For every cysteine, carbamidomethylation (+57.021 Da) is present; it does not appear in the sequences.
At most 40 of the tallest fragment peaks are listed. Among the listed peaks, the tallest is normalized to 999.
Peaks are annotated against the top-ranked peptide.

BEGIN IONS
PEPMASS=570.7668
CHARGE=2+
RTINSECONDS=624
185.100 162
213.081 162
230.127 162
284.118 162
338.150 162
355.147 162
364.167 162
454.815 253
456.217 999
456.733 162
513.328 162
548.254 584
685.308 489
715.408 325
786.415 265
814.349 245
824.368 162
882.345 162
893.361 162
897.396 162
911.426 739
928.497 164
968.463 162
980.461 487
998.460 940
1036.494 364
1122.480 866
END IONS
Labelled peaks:
- 548.254: y4+
- 685.308: y5+ +H
- 814.349: y6+ +E
- 911.426: y7+ +P
- 998.460: y8+ +S
- 456.217: b5+
Best hit: AASPEHNCVR
Certainty: 99%
Mods: only the fixed ones
Molecular formula: C45H73N17O16S
Precursor mass error: +4.3 ppm
Bonds covered: 5 of 9
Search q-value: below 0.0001
Protein match: Acyl-coenzyme A synthetase ACSM5, mitochondrial (Acsm5, Q8BGA8)
Position in protein: 208-217
Taxon: Mus musculus
Observed mass: 1139.519 Da

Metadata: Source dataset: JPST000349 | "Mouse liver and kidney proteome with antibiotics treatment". Species sampled: Mus musculus. Enzyme: trypsin. Instrument | TripleTOF 5600.